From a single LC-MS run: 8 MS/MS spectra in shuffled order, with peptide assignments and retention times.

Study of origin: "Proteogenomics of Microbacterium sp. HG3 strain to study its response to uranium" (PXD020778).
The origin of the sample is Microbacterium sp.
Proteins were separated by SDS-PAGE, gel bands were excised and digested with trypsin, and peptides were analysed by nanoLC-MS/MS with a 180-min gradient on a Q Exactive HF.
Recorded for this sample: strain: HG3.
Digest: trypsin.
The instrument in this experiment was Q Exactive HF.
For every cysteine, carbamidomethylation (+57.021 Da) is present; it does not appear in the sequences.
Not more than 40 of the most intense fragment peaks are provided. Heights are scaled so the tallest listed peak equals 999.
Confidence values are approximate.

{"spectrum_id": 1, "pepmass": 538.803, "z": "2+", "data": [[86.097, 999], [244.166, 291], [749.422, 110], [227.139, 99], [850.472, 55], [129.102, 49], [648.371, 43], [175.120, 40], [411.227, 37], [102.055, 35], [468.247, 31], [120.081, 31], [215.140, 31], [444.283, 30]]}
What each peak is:
244.17  y_2 +PK
444.28  y_4 +SL
648.37  y_6 +GF
749.42  y_7 +T
850.47  y_8 +T
227.14  b_2 +[+42.0106]-AL
129.10  y_1-H2O
411.23  b_4-H2O
468.25  b_5-H2O
215.14  int LT
86.10  imm(L/I)
120.08  imm(F)
Assignment: [+42.0106]-ALTTGFSLPK, probability 0.99
Eluted at 93.9 min

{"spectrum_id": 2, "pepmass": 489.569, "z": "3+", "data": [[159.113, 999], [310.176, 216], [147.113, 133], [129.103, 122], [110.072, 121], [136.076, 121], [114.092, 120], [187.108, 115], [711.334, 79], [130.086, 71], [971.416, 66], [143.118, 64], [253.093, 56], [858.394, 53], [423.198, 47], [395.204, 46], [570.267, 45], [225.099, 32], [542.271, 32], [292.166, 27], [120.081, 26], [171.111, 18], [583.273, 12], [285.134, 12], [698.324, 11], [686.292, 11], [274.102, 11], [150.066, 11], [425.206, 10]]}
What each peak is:
147.11  y_1 +K
310.18  y_2 +Y
425.21  y_3 +D
583.27  y_5 +SA
711.33  y_7 +GA
858.39  y_8 +F
187.11  b_2 +SV
129.10  y_1-H2O
130.09  y_1-NH3
292.17  y_2-H2O
159.11  a_2
143.12  int GI-CO
171.11  int GI
225.10  int DH-CO
253.09  int DH
274.10  int SAD
285.13  int HF
423.20  int GIDH
110.07  imm(H)
120.08  imm(F)
136.08  imm(Y)
Assignment: SVGIDHFGASADYK, probability 0.99
Eluted at 37.0 min

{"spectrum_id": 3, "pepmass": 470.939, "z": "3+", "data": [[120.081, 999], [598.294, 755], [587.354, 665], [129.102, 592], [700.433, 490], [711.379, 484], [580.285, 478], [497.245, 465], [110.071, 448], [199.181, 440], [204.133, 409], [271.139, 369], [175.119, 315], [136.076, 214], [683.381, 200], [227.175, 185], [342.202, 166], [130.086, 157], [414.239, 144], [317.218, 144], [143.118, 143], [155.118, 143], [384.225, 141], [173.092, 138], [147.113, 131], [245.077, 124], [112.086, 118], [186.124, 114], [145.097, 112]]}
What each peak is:
147.11  y_1 +K
204.13  y_2 +G
317.22  y_3 +I
587.35  y_6 +GVN
700.43  y_7 +I
497.25  b_5
598.29  b_6 +T
711.38  b_7 +I
129.10  y_1-H2O
130.09  y_1-NH3
186.12  y_2-H2O
414.24  y_4-NH3
342.20  y_7-NH3++
580.29  b_6-H2O
683.38  a_7
199.18  int II-CO
227.18  int II
271.14  int GVN
384.23  int IGVN
112.09  imm(R-NH3)
Assignment: RGAPDTIIGVNIGK, probability 0.99
Eluted at 45.8 min

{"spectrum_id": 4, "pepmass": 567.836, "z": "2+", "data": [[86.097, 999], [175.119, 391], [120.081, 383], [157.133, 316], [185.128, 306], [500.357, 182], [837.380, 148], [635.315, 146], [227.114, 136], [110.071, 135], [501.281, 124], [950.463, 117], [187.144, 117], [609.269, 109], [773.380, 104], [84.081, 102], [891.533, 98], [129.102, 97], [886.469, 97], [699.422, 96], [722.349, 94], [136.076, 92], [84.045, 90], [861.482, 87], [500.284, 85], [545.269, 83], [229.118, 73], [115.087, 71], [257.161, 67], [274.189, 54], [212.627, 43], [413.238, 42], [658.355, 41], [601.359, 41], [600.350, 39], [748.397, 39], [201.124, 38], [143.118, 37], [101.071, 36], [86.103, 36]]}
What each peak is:
175.12  y_1 +R
274.19  y_2 +V
500.36  y_4 +LI
891.53  y_7 +YLD
635.32  b_5
748.40  b_6 +L
861.48  b_7 +I
257.16  y_2-NH3
227.11  b_2-NH3
201.12  int LD-CO
229.12  int LD
86.10  imm(L/I)
136.08  imm(Y)
Assignment: SRYLDLIVR, probability 0.99
Apparently also in the isolation window: LALDLSM[+15.9949]AER [z=2] - b_2 185.13, b_4 413.24, y_5 609.27, y_6 722.35, y_7 837.38, y_8 950.46
Eluted at 53.8 min

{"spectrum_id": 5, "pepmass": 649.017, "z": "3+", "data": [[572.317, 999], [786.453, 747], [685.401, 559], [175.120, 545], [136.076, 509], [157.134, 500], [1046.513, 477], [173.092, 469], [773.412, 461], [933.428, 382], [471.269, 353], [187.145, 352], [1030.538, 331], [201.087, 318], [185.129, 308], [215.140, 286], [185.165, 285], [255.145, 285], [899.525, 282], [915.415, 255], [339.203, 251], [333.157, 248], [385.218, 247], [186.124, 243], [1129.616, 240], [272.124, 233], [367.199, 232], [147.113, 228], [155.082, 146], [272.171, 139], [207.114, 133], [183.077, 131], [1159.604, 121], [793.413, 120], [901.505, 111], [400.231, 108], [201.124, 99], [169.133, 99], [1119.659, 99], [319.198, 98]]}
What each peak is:
175.12  y_1 +R
272.17  y_2 +P
400.23  y_3 +Q
471.27  y_4 +A
572.32  y_5 +T
685.40  y_6 +L
786.45  y_7 +T
933.43  b_8
1046.51  b_9 +L
1159.60  b_10 +L
773.41  b_14++
255.15  y_2-NH3
385.22  y_7-NH3++
915.42  b_8-H2O
155.08  int AT-H2O
173.09  int AT
183.08  int EA-H2O
187.15  int TL-CO
201.09  int EA
215.14  int TL
Assignment: FACRPEATLLTLTAQPR, probability 0.99
Eluted at 64.9 min

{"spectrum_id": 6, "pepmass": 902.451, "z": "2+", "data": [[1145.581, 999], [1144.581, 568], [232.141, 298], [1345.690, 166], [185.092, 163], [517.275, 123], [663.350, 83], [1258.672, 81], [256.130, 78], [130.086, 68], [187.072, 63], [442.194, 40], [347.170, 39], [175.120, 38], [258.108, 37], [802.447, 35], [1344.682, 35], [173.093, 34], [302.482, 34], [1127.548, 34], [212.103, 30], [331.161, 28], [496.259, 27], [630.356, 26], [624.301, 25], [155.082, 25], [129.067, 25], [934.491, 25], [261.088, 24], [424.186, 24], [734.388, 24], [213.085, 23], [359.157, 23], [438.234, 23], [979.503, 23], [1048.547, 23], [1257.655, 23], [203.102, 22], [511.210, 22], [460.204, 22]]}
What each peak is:
175.12  y_1 +R
232.14  y_2 +G
347.17  y_3 +D
517.28  y_5 +GL
630.36  y_6 +I
802.45  y_8 +TA
1144.58  y_11 +PNM
1257.66  y_12 +L
1344.68  y_13 +S
203.10  b_2 +TT
331.16  b_4 +AG
460.20  b_5 +E
1127.55  y_11-NH3
185.09  b_2-H2O
256.13  b_3-H2O
442.19  b_5-H2O
129.07  int AG
155.08  int TA-H2O
173.09  int TA
187.07  int GE
212.10  int PN
258.11  int AGE
359.16  int TAGE
Assignment: TTAGESLPNMTAIGLDGR, probability 0.99
Eluted at 73.5 min

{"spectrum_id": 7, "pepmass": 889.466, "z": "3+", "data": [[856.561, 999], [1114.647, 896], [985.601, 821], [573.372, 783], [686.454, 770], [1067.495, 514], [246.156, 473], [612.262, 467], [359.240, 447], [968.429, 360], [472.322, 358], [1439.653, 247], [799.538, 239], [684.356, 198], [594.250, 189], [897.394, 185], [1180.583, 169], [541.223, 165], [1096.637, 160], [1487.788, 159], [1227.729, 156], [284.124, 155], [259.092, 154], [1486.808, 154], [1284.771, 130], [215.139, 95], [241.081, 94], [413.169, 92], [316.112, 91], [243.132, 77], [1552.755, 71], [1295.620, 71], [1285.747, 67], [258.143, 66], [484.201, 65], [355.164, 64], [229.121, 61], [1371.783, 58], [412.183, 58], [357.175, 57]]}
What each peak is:
246.16  y_2 +AR
359.24  y_3 +I
472.32  y_4 +L
573.37  y_5 +T
686.45  y_6 +L
799.54  y_7 +I
856.56  y_8 +G
985.60  y_9 +E
1114.65  y_10 +E
1227.73  y_11 +I
1371.78  y_13 +SG
1486.81  y_14 +D
412.18  b_5
541.22  b_6 +E
612.26  b_7 +A
897.39  b_10 +PST
968.43  b_11 +A
1067.50  b_12 +V
1180.58  b_13 +L
1295.62  b_14 +D
1439.65  b_16 +SG
1552.76  b_17 +I
1096.64  y_10-H2O
594.25  b_7-H2O
215.14  int LT
241.08  int EE-H2O
243.13  int IE
258.14  int SGI
259.09  int EE
284.12  int PGE
316.11  int GEE
357.18  int APST
413.17  int PGEE
484.20  int PGEEA
Assignment: AGPGEEAPSTAVLDSGIEEGILTLIAR, probability 0.99
Eluted at 134.3 min

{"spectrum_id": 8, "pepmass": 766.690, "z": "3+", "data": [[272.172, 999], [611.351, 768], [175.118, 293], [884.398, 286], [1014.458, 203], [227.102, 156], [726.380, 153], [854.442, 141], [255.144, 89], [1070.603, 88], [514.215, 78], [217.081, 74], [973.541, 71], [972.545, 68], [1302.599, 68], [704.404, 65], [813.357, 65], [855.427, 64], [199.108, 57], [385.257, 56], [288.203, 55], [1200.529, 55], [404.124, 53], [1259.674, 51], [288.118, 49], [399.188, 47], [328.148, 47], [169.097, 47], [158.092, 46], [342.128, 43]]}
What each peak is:
175.12  y_1 +R
272.17  y_2 +P
385.26  y_3 +I
611.35  y_5 +PE
726.38  y_6 +D
854.44  y_7 +Q
1014.46  y_8 +C
1200.53  y_10 +DA
169.10  b_2 +AP
399.19  b_4 +TE
813.36  b_8
884.40  b_9 +A
158.09  y_1-NH3
255.14  y_2-NH3
199.11  int PT
217.08  int TD
227.10  int PE
288.12  int TDA
328.15  int PTE
342.13  int DPE
404.12  int CQD
514.22  int PTEAD
Assignment: APTEADIDAITDACQDPEIPR, probability 0.99
Eluted at 74.5 min